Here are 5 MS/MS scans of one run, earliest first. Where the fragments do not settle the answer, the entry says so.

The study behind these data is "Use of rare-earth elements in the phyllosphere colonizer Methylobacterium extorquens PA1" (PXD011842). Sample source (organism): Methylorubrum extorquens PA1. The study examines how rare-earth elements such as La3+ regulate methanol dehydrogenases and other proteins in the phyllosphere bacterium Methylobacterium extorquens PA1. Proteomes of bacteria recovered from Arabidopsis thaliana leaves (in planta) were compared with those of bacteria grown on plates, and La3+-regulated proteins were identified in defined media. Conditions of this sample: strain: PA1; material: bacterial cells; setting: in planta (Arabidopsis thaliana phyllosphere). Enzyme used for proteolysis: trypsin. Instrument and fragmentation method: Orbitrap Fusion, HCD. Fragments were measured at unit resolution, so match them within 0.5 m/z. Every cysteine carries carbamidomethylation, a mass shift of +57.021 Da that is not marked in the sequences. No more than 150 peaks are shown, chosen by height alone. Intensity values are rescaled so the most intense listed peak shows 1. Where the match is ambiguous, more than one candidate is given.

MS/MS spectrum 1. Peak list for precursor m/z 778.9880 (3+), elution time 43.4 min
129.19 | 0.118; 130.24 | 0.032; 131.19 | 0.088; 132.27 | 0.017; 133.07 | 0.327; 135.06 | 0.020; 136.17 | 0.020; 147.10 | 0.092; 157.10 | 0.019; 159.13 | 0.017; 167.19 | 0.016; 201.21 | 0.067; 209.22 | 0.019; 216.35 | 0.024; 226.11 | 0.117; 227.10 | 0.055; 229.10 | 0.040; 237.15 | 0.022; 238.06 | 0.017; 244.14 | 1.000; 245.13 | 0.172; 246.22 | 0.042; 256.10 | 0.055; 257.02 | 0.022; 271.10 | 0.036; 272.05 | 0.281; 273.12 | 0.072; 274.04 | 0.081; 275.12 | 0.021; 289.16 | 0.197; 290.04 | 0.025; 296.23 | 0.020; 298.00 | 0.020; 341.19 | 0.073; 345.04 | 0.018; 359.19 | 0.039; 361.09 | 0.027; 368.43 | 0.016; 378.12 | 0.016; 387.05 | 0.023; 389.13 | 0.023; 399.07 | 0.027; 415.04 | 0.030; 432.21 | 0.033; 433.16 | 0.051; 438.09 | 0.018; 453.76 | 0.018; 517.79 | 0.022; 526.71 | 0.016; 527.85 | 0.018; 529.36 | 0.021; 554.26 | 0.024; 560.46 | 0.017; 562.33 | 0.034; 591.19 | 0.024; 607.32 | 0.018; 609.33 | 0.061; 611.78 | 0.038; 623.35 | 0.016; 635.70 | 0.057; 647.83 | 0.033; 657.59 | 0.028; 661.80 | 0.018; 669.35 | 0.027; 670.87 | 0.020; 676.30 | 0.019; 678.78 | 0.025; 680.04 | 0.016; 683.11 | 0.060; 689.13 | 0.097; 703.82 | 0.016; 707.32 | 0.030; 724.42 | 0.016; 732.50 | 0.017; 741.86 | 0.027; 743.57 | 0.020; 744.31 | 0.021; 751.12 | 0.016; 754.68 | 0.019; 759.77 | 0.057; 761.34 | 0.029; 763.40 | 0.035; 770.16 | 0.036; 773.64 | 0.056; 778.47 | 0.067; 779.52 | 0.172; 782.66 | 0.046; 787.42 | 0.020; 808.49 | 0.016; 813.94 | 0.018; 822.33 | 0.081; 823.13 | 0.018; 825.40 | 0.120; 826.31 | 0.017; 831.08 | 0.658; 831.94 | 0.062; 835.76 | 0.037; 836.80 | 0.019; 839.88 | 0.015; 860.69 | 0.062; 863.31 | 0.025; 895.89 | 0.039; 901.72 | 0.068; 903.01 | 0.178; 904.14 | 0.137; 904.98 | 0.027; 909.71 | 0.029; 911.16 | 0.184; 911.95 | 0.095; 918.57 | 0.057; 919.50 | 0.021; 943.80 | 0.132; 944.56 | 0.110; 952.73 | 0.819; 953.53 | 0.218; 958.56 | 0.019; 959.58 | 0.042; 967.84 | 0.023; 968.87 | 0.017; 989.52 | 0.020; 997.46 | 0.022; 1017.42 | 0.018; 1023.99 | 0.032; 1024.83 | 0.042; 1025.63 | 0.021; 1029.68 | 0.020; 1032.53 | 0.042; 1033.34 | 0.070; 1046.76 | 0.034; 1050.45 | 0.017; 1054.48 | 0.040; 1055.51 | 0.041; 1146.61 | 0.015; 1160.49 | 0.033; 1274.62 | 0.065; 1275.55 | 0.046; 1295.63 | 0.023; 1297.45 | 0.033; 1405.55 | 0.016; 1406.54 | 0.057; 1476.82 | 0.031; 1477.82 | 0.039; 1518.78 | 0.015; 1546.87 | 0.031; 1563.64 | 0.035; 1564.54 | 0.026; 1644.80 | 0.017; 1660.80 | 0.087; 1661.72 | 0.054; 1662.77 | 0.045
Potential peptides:
1) (carb)-DICPSAMGYHNQGHDSYDPK (80%)
2) none of these (20%)
Matched peaks: [(244.14, "y(2)"), (952.73, "y(17)²⁺"), (272.05, "b(2)"), (943.80, "y(17)-H2O²⁺ or y(17)-NH3²⁺"), (129.19, "y(1)-H2O"), (226.11, "y(2)-H2O"), (147.10, "y(1)"), (131.19, "a(1)"), (341.19, "y(3)-H2O"), (609.33, "y(5)"), (1032.53, "y(18)²⁺"), (359.19, "y(3)"), (432.21, "b(3)"), (1297.45, "y(11)"), (1160.49, "y(10)"), (529.36, "b(4)"), (136.17, "imm. Y")]

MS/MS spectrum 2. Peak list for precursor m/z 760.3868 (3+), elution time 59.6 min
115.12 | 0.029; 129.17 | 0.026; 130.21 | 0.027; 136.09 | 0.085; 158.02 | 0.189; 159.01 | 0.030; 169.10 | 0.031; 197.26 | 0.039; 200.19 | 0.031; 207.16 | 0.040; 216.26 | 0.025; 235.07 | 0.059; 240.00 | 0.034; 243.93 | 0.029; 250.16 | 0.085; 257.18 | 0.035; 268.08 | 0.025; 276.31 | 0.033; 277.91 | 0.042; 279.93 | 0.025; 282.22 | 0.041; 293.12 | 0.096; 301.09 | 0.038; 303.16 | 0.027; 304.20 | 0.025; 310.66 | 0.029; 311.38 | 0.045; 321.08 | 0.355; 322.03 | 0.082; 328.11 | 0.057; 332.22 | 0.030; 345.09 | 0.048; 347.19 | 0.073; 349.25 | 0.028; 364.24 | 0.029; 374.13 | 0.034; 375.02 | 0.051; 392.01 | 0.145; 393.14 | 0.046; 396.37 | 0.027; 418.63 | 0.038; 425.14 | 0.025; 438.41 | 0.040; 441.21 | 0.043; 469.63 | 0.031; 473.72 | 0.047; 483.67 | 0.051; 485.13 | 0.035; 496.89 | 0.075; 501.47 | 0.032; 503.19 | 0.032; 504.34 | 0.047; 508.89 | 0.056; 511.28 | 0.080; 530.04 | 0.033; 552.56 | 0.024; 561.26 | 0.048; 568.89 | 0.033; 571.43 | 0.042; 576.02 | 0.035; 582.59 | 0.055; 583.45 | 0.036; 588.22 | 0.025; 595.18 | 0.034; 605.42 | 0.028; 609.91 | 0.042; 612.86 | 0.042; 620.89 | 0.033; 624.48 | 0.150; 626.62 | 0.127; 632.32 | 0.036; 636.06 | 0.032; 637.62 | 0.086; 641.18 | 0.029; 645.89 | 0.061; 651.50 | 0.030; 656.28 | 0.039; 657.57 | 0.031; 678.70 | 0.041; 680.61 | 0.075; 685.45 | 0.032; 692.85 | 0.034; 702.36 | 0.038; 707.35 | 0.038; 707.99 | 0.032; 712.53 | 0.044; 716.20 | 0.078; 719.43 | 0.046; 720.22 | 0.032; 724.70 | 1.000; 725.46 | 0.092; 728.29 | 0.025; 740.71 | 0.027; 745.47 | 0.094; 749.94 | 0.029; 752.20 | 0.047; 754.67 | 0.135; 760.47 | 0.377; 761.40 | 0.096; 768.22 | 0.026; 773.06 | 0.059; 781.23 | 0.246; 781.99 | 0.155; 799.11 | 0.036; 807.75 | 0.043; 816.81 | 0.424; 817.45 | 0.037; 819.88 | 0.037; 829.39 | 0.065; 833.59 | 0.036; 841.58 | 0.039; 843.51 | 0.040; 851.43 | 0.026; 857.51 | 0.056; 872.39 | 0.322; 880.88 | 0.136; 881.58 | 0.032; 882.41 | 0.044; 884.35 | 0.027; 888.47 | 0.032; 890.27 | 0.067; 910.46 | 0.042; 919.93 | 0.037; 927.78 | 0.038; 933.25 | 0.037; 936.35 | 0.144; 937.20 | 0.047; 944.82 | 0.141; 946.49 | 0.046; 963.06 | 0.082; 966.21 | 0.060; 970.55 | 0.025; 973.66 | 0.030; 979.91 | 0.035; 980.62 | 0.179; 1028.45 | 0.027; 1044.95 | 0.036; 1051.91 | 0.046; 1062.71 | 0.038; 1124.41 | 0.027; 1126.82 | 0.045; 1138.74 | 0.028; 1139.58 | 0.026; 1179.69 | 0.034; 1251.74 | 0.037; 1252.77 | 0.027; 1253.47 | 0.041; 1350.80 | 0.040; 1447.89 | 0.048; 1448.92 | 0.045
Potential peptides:
1) (carb)-NYAQQALPVLQQHYAHAQR (90%)
Precursor error: +1.3 ppm; Share of listed intensity explained: 35%; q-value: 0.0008; Organism: Methylorubrum extorquens; Order not shown by the fragments: L10-Q12, Y14-A15, H16-R19
Matched peaks: [(724.70, "y(12)²⁺"), (816.81, "y(14)²⁺"), (321.08, "b(2)"), (781.23, "y(13)²⁺"), (158.02, "b(1)"), (392.01, "b(3)"), (944.82, "y(16)²⁺ or b(16)-H2O²⁺"), (880.88, "y(15)²⁺"), (754.67, "precursor-H2O³⁺"), (626.62, "y(10)²⁺ or b(11)-H2O²⁺"), (293.12, "a(2)"), (745.47, "y(6)"), (136.09, "imm. Y"), (511.28, "y(4)"), (719.43, "b(6)"), (393.14, "b(3)+i"), (882.41, "y(7)"), (1350.80, "y(11)"), (1028.45, "b(9)")]

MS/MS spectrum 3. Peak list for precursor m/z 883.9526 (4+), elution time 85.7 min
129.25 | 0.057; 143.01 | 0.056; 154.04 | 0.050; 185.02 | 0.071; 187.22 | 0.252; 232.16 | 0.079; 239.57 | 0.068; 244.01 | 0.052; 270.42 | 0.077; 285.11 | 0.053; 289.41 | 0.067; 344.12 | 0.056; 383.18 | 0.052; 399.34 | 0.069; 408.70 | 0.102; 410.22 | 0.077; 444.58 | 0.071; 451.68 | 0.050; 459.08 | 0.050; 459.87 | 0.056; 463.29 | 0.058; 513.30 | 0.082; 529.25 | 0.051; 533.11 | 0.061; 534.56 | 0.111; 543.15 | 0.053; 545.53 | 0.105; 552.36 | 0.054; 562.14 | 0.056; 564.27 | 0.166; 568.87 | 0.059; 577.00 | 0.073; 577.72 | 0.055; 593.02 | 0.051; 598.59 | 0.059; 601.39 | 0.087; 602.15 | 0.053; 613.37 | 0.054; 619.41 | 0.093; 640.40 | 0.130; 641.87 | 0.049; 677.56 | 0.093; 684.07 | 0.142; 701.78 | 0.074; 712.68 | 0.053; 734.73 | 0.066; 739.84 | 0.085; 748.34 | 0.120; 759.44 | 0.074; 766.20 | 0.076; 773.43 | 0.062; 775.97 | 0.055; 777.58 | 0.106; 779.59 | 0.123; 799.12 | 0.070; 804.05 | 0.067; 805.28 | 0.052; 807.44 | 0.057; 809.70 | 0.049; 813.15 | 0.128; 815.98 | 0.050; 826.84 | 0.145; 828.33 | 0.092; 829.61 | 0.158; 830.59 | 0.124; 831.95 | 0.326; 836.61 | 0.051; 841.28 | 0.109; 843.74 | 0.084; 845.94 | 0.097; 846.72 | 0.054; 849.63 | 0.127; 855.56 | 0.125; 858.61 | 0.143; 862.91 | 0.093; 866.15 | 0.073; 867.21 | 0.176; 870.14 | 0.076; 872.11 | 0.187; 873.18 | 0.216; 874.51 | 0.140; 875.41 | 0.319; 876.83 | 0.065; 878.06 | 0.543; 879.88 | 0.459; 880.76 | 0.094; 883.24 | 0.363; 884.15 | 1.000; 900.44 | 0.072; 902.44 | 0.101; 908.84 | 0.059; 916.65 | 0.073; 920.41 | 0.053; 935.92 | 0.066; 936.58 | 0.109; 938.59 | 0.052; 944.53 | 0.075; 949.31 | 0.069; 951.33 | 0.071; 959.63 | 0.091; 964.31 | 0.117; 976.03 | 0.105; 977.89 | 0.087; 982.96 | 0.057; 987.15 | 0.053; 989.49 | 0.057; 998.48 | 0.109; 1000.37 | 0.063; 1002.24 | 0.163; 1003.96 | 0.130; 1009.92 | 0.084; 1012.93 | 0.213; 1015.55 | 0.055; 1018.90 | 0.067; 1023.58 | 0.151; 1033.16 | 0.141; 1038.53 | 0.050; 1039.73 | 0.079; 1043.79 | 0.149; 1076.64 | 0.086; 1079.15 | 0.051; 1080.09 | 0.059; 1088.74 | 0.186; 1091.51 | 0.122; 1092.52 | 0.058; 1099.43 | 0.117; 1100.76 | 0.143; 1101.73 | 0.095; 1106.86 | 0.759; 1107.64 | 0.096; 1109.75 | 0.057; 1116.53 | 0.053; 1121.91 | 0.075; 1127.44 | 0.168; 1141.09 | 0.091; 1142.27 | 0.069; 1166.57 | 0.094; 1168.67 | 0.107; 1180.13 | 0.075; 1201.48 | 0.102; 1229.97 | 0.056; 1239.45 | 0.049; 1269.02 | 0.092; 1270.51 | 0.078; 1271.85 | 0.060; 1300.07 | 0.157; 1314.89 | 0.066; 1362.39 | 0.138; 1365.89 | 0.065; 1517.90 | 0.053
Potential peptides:
1) TISDLDEHRLVSFGGNEPSYLLATHYLASIGR isolated at M+1 (80%)
2) TISDLDEHRLVSFGGN(deam)EPSYLLATHYLASIGR (5%)
3) none of these (15%)
Organism: Methylorubrum extorquens
Matched peaks (first sequence): [(1106.86, "y(30)³⁺"), (831.95, "y(15)²⁺"), (187.22, "a(2)"), (1088.74, "y(10)"), (1127.44, "y(21)²⁺"), (684.07, "b(12)²⁺"), (640.40, "b(11)²⁺"), (779.59, "y(7)"), (534.56, "b(9)²⁺"), (1201.48, "y(11)"), (232.16, "y(2)"), (916.65, "y(8)"), (1314.89, "y(12)"), (935.92, "b(17)²⁺"), (1109.75, "b(20)²⁺")]

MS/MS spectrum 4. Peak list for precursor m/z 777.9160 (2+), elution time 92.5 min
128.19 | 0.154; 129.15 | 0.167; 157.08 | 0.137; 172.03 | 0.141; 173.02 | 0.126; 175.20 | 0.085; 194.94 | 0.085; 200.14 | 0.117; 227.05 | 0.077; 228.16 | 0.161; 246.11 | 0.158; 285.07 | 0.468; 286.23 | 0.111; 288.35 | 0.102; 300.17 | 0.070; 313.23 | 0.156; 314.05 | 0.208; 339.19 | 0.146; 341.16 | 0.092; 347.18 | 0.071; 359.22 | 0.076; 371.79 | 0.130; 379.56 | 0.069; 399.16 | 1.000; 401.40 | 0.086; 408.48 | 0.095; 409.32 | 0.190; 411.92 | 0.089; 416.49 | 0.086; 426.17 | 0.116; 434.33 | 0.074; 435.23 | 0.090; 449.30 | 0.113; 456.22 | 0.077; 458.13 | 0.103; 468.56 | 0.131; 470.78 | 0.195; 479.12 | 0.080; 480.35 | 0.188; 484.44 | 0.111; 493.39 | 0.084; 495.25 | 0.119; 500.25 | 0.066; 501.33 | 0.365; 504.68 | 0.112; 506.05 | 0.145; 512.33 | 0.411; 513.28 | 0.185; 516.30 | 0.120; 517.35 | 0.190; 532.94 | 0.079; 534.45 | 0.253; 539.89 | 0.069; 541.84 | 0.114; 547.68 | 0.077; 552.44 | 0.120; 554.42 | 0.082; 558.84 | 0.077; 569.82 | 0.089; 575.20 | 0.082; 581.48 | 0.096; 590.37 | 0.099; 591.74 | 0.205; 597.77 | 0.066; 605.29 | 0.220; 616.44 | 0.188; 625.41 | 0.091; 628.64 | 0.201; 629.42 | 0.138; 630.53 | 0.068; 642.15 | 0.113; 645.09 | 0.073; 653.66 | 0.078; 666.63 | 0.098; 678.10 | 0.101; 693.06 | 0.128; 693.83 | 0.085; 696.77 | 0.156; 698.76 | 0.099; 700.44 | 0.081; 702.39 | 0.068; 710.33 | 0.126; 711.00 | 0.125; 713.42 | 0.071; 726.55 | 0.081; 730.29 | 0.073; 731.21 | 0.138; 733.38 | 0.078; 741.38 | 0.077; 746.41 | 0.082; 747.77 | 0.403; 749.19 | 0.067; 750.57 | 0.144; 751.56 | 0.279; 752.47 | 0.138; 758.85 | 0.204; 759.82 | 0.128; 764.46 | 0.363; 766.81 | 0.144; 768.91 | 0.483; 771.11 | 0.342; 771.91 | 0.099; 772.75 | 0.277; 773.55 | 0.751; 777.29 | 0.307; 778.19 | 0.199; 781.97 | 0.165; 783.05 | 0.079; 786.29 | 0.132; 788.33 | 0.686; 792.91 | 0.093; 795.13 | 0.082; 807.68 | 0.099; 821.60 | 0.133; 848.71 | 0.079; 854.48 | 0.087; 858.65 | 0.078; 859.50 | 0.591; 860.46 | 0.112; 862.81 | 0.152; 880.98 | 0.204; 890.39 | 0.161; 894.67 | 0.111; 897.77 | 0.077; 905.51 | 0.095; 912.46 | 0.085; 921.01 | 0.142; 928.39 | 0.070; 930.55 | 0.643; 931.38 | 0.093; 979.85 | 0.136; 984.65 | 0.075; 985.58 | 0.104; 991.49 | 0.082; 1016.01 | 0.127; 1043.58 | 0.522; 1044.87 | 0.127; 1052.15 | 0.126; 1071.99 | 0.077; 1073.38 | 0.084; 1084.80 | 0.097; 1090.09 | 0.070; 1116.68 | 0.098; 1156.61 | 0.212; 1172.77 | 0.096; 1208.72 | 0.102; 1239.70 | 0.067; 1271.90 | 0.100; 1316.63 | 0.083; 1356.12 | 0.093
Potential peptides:
1) (carb)-GALNIIAAGDDAAIAR (90%)
Precursor error: +0.8 ppm; Share of listed intensity explained: 31%; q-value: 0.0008; Order not shown by the fragments: G1-A2
Matched peaks: [(399.16, "b(4)"), (788.33, "y(8)"), (930.55, "y(10)"), (859.50, "y(9)"), (1043.58, "y(11)"), (768.91, "precursor-H2O²⁺"), (285.07, "b(3)"), (512.33, "b(5)"), (501.33, "y(5)"), (1156.61, "y(12)"), (616.44, "y(6)"), (513.28, "b(5)+i"), (228.16, "y(2)-H2O"), (246.11, "y(2)"), (172.03, "b(2)"), (731.21, "y(7)"), (157.08, "y(1)-H2O"), (495.25, "b(5)-NH3"), (860.46, "y(9)+i"), (931.38, "y(10)+i"), (341.16, "y(3)-H2O"), (625.41, "b(6)"), (175.20, "y(1)"), (359.22, "y(3)"), (713.42, "y(7)-H2O")]

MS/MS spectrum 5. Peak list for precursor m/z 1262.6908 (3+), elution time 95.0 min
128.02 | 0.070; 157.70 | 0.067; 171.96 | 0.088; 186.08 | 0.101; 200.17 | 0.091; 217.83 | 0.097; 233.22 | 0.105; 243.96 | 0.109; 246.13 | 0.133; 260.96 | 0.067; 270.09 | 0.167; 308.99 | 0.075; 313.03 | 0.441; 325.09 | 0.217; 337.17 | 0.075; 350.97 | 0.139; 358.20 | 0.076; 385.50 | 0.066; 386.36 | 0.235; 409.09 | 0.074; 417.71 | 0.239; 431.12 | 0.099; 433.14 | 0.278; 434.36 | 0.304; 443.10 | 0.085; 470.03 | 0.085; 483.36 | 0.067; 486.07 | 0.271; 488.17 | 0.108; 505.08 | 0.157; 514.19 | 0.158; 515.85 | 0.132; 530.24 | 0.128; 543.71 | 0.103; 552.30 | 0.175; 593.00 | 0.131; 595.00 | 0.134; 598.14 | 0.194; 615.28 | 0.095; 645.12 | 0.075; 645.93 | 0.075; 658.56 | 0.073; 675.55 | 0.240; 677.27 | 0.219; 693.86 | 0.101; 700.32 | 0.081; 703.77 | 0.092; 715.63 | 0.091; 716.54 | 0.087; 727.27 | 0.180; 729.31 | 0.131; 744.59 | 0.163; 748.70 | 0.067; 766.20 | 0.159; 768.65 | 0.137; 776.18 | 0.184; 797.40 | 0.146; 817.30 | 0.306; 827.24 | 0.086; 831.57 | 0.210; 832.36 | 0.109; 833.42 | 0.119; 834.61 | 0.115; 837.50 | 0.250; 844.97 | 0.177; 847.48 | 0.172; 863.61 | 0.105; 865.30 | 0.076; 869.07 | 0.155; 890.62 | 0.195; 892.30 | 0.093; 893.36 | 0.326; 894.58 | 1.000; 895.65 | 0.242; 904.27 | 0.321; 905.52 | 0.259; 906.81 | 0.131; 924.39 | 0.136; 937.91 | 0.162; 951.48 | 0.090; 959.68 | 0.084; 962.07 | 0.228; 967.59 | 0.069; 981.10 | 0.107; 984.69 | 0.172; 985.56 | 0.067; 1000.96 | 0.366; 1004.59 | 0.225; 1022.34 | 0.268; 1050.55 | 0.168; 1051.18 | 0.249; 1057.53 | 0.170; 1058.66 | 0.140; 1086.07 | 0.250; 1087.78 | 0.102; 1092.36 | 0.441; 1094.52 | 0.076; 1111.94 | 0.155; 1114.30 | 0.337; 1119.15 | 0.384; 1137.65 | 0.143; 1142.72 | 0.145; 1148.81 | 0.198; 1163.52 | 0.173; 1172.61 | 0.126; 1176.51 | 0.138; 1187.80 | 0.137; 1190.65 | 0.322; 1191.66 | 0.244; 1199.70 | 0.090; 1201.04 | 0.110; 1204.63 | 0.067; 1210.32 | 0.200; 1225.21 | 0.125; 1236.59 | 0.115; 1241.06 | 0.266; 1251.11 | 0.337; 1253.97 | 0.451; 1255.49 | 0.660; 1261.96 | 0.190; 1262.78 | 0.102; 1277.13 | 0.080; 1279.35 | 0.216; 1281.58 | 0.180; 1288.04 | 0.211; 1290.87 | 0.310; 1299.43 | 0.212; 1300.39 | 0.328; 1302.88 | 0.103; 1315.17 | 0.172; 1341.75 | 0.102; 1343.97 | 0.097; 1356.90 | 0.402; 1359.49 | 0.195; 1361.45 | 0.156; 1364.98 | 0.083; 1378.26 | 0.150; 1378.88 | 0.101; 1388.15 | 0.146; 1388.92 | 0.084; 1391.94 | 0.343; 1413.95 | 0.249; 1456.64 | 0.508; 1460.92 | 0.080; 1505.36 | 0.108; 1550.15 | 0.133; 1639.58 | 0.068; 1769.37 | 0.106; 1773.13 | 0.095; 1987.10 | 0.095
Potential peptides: none found